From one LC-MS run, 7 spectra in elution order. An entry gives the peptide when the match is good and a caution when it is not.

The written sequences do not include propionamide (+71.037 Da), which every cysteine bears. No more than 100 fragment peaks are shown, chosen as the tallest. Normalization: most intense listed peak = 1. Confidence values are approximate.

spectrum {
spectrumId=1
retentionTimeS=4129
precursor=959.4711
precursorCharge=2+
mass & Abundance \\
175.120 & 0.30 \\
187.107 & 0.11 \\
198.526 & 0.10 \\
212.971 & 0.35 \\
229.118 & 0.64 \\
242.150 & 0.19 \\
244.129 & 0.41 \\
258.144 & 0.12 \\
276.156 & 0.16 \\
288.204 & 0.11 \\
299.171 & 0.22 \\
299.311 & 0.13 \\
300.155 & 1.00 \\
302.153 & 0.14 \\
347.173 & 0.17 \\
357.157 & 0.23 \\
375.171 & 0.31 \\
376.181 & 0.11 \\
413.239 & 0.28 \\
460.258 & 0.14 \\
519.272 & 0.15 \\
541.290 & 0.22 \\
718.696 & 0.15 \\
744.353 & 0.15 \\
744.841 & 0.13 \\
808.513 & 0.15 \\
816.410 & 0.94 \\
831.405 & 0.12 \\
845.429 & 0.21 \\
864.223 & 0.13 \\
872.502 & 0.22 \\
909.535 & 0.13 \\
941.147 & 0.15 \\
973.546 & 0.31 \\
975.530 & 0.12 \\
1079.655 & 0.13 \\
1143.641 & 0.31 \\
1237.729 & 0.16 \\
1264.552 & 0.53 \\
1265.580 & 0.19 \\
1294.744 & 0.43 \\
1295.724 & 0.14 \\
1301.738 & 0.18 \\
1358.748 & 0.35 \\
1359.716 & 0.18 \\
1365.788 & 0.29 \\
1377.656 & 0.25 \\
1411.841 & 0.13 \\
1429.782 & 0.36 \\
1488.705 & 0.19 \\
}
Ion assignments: {"276.156": "y2", "519.272": "y4", "816.410": "y7", "1377.656": "y12", "845.429": "y15 2+", "229.118": "b2", "300.155": "b3", "413.239": "b4", "541.290": "b5", "258.144": "y2-H2O", "1488.705": "y13-NH3", "744.353": "y13-H2O 2+", "744.841": "y13-NH3 2+", "242.150": "internal IQ", "244.129": "internal KD", "299.171": "internal QLG"}
Ranked matches:
  DLAIQLGM[+31.9898]LDPAEKDEK: 0.85
  something else: 0.15
Modifications: dioxidation on M8
Neutral mass: 1916.928 Da

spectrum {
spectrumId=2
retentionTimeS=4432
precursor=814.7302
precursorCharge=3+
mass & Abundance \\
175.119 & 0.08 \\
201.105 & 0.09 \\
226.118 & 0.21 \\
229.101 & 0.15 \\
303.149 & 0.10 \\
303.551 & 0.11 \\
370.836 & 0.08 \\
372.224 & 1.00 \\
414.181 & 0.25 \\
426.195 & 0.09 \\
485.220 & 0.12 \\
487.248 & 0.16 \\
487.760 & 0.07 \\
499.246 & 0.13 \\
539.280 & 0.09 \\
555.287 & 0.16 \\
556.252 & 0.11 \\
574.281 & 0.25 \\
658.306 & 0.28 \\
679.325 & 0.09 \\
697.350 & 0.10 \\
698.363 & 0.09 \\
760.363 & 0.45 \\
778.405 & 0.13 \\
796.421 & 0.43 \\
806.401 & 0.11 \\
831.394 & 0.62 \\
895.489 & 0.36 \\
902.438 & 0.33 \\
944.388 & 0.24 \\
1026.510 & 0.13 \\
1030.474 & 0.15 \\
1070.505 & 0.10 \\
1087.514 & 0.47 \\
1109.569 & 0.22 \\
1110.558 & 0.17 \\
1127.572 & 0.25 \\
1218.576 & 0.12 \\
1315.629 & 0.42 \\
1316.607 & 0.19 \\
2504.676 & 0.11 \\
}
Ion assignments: {"372.224": "y3", "487.248": "y4", "574.281": "y5", "760.363": "y6", "831.394": "y7", "902.438": "y8", "1087.514": "y10", "1218.576": "y11", "1315.629": "y12", "658.306": "y12 2+", "499.246": "b5", "697.350": "b7", "796.421": "b8", "895.489": "b9", "1026.510": "b10", "1127.572": "b11", "1070.505": "y10-NH3", "778.405": "b8-H2O", "1109.569": "b11-H2O", "1110.558": "b11-NH3", "201.105": "internal PM-CO", "226.118": "internal PQ", "229.101": "internal PM", "414.181": "internal PMGQ", "485.220": "internal PMGQA", "556.252": "internal PMGQAA"}
Ranked matches:
  VN[+0.9840]AVNPTVVMTPMGQAAWSDPQK: 0.60
  VNAVN[+0.9840]PTVVMTPMGQAAWSDPQK: 0.35
The peaks do not settle the modification site.
Neutral mass: 2441.169 Da

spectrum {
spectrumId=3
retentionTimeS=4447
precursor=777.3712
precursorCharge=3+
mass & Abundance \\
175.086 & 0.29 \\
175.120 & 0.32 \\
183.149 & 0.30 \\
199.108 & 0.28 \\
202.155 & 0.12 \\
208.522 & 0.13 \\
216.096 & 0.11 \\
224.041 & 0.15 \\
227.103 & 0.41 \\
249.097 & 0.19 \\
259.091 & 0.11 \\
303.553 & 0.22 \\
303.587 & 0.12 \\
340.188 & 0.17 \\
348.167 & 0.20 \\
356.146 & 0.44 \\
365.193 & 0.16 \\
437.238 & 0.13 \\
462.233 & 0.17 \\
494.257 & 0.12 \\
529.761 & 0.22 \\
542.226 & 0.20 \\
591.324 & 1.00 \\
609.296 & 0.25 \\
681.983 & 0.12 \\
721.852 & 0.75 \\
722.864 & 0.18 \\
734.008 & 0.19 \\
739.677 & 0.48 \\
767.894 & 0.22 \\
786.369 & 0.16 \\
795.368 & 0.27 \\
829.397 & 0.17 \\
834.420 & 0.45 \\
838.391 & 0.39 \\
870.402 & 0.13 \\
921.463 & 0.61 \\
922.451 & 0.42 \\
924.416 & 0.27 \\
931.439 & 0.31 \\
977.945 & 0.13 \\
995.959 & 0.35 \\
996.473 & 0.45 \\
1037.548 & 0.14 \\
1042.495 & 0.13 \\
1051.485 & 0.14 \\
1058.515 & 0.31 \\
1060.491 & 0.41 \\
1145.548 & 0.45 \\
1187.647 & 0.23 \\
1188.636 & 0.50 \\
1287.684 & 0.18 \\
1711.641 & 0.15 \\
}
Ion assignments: {"175.120": "y1", "591.324": "y5", "834.420": "y7", "921.463": "y8", "1058.515": "y9", "529.761": "y9 2+", "1145.548": "y10", "838.391": "y14 2+", "931.439": "y15 2+", "995.959": "y16 2+", "1060.491": "y17 2+", "739.677": "y18 3+", "340.188": "b3", "870.402": "b7", "721.852": "y12-H2O 2+", "786.369": "y13-NH3 2+", "829.397": "y14-H2O 2+", "922.451": "y15-H2O 2+", "1051.485": "y17-H2O 2+", "183.149": "a2", "199.108": "internal PE-CO", "216.096": "internal SQ", "227.103": "internal PE", "259.091": "internal EE", "356.146": "internal PEE", "542.226": "internal PEEW"}
Ranked matches:
  LPEEWSQW[+15.9949]LSHSGWPGYVR: 0.55
  LPEEW[+15.9949]SQWLSHSGWPGYVR: 0.10
  something else: 0.35
The peaks do not settle the modification site.
Neutral mass: 2329.092 Da

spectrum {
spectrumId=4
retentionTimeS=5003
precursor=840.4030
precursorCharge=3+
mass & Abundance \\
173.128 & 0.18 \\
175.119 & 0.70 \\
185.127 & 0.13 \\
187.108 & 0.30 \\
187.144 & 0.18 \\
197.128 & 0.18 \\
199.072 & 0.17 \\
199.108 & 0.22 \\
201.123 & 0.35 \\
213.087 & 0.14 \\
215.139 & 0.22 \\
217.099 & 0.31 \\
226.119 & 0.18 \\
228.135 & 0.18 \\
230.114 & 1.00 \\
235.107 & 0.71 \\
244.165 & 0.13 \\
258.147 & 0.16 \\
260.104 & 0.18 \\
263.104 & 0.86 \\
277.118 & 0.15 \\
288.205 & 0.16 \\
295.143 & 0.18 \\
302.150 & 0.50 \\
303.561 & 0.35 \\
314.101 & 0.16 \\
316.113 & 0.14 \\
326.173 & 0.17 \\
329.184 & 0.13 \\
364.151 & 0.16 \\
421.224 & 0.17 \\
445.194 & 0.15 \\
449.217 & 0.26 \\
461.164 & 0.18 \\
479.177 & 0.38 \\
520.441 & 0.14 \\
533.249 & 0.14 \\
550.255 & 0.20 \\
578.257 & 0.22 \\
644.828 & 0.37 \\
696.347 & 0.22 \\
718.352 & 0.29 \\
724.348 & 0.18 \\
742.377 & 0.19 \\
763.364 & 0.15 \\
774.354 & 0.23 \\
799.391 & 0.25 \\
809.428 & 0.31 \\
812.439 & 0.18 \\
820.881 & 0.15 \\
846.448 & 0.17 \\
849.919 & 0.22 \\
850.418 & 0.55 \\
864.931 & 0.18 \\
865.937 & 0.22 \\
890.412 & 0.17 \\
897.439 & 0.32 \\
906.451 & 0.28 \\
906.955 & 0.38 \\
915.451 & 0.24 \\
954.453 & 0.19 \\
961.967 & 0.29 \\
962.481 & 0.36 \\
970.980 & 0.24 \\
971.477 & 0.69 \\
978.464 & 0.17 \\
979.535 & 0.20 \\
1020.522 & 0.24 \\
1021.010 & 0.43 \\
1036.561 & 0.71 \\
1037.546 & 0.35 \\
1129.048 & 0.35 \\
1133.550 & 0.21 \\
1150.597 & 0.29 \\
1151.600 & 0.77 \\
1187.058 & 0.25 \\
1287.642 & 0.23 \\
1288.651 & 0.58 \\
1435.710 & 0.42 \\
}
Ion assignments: {"175.119": "y1", "288.205": "y2", "696.347": "y5", "809.428": "y6", "979.535": "y8", "1036.561": "y9", "1151.600": "y10", "1288.651": "y11", "644.828": "y11 2+", "1435.710": "y12", "718.352": "y12 2+", "850.418": "y14 2+", "906.955": "y15 2+", "971.477": "y16 2+", "1021.010": "y17 2+", "1129.048": "y19 2+", "263.104": "b2", "364.151": "b3", "479.177": "b4", "578.257": "b5", "962.481": "y16-H2O 2+", "461.164": "b4-H2O", "235.107": "a2", "187.144": "internal LT-CO", "197.128": "internal LT-H2O", "215.139": "internal LT", "228.135": "internal LN", "445.194": "internal TDVE"}
Ranked matches:
  FDTDVELTYFHN[+0.9840]GGILNYMIR: 0.95
Modifications: deamidation on N12
Neutral mass: 2518.187 Da

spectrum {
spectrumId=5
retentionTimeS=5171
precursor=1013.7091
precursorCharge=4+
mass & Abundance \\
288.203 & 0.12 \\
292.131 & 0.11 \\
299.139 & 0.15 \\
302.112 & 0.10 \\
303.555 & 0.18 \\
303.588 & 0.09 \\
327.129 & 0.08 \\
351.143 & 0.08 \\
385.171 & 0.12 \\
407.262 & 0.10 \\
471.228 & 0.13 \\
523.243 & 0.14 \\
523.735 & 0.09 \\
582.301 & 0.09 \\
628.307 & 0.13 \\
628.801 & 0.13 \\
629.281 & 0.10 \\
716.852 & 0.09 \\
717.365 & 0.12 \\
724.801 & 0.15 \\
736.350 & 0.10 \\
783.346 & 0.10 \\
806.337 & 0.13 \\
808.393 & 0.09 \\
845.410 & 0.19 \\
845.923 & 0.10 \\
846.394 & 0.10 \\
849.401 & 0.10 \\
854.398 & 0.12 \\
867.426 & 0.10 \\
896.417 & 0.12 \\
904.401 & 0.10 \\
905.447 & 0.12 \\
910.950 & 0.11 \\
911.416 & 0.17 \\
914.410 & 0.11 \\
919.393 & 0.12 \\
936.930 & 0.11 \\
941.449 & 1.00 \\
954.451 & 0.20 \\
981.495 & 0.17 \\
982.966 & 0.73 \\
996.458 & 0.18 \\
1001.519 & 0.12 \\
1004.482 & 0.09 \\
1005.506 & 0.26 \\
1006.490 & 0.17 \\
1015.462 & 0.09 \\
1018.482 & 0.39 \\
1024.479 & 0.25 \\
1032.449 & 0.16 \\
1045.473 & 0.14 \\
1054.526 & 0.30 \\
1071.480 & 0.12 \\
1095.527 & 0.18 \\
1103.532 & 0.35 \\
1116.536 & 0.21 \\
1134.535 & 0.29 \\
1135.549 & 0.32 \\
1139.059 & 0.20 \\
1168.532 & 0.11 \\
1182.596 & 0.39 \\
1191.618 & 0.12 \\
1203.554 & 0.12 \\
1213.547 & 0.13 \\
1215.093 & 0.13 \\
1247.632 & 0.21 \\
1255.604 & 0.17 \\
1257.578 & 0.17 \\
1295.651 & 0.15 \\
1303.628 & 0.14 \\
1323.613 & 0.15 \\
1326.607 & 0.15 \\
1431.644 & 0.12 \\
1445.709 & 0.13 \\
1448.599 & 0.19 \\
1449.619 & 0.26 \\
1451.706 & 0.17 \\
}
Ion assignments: {"941.449": "y9", "471.228": "y9 2+", "1054.526": "y10", "1182.596": "y11", "1295.651": "y12", "845.410": "y16 2+", "910.950": "y17 2+", "954.451": "y18 2+", "982.966": "y19 2+", "1018.482": "y20 2+", "1103.532": "y22 2+", "1139.059": "y23 2+", "911.416": "y26 3+", "302.112": "b2", "904.401": "b7", "1032.449": "b8", "1448.599": "b11"}
Ranked matches:
  WDIDTSWQCLEYYAGLAGSMAGEHIQLPGGSFGYTR at M+1: 0.85
  WDIDTSWQ[+0.9840]CLEYYAGLAGSMAGEHIQLPGGSFGYTR: 0.05
Either deamidation, or the instrument picked a heavier isotope.
Modifications: only the fixed ones
Neutral mass: 4050.807 Da (M+1 peak)

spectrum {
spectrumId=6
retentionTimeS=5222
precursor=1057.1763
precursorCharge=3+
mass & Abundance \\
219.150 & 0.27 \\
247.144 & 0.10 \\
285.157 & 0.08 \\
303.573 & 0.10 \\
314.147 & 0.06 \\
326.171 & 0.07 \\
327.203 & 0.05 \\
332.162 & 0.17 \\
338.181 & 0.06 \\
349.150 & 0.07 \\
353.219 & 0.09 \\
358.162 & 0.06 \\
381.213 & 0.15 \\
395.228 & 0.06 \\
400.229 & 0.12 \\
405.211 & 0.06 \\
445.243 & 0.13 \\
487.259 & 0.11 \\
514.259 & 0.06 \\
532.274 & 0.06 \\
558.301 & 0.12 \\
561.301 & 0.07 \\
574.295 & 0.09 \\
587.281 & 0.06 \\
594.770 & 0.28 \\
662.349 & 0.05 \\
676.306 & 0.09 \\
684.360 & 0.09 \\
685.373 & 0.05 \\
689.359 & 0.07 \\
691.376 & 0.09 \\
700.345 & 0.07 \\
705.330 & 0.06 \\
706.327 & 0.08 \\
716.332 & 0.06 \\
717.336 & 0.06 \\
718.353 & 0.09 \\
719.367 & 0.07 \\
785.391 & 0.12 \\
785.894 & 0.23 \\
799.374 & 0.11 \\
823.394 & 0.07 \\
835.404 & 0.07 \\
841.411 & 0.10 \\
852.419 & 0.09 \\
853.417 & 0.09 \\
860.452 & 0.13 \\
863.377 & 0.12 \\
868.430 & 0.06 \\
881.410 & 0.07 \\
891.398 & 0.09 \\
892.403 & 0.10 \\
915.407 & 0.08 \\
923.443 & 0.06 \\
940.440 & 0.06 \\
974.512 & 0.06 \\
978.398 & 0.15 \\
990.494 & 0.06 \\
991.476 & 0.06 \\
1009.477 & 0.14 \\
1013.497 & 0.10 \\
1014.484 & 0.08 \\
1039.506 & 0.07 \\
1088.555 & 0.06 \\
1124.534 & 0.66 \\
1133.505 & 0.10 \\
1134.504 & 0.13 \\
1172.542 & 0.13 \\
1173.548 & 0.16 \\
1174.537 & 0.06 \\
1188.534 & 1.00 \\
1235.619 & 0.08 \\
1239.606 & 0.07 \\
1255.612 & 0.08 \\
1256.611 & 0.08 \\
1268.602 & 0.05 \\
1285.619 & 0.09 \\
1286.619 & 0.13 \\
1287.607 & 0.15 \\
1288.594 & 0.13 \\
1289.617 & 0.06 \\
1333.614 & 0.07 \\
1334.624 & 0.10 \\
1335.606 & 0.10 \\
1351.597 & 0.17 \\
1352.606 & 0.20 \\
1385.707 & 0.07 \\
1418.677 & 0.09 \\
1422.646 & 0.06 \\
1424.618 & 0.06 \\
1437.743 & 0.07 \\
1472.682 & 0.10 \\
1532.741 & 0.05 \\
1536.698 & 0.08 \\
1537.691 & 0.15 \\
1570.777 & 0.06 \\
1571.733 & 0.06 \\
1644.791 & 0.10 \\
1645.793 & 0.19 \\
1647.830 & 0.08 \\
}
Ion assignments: {"338.181": "y2", "716.332": "y5", "863.377": "y6", "978.398": "y7", "1188.534": "y9", "594.770": "y9 2+", "1351.597": "y10", "676.306": "y10 2+", "1422.646": "y11", "1536.698": "y12", "247.144": "b2", "691.376": "b6", "1255.612": "b11", "1418.677": "b12", "799.374": "y6-CH4SO", "1124.534": "y9-CH4SO", "1287.607": "y10-CH4SO", "1472.682": "y12-CH4SO", "219.150": "a2", "285.157": "internal VNA", "314.147": "internal PSF-H2O", "326.171": "internal PLD", "327.203": "internal LVN", "332.162": "internal PSF", "349.150": "internal NAY", "405.211": "internal GAYL", "445.243": "internal PSFL", "532.274": "internal PSFLS", "718.353": "internal PSFLSW", "717.336": "y5 M+1", "1256.611": "b11 M+1", "1352.606": "y10 M+1", "1537.691": "y12 M+1"}
Ranked matches:
  FVPSFLSWYGAYLVNAYPLDM[+15.9949]SQYYR at M+3: 0.90
Modifications: oxidation on M21
Neutral mass: 3168.507 Da (M+3 peak)

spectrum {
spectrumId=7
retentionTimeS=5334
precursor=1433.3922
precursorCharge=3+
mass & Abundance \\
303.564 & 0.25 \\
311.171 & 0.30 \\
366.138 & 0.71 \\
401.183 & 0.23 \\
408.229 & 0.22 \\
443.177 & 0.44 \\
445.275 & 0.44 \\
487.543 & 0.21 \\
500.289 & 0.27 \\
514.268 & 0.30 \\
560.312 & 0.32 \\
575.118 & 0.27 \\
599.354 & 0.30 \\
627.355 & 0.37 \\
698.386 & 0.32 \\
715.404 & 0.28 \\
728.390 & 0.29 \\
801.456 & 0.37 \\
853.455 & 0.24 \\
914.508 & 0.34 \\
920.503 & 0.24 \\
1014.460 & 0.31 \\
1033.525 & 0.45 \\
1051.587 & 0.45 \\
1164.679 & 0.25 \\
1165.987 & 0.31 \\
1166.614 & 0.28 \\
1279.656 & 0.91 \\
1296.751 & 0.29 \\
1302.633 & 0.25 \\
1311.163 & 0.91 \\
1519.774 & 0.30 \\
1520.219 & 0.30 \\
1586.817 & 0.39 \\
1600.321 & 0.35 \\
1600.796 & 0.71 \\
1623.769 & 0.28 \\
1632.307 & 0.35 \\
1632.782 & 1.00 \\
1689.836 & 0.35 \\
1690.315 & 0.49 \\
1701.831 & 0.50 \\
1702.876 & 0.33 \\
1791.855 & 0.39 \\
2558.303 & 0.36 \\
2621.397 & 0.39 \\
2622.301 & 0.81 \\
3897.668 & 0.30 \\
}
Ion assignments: {"445.275": "y4", "560.312": "y5", "801.456": "y7", "1051.587": "y9", "1164.679": "y10", "1586.817": "y13", "1701.831": "y14", "1311.163": "y22 2+", "1632.307": "y28 2+", "1689.836": "y29 2+", "1791.855": "y31 2+", "715.404": "b7", "1302.633": "y22-NH3 2+", "1623.769": "y28-NH3 2+", "627.355": "b6-NH3", "698.386": "b7-NH3", "311.171": "internal PVN", "443.177": "internal N[+0.9840]PET"}
Ranked matches:
  FLLGNVAGFN[+0.9840]PETDSIPVNSM[+15.9949]YVIDQYMLHLLQDLANK at M+1: 0.50
  FLLGNVAGFNPETDSIPVNSM[+15.9949]YVIDQYMLHLLQDLANK at M+2: 0.20
  FLLGNVAGFNPETDSIPVN[+0.9840]SM[+15.9949]YVIDQYMLHLLQDLANK at M+1: 0.10
  FLLGNVAGFNPETDSIPVNSMYVIDQYM[+15.9949]LHLLQDLANK at M+2: 0.05
  something else: 0.15
Neutral mass: 4297.155 Da (M+1 peak)

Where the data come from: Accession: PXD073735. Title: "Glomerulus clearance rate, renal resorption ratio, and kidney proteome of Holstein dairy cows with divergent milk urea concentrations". The sample material stems from Bos taurus. Conditions of this sample: strain: German Holstein; material: kidney cortex and medulla; medium: total mixed ration, 15% crude protein. Peptides were generated by digestion with trypsin. These spectra were measured on Q Exactive HF.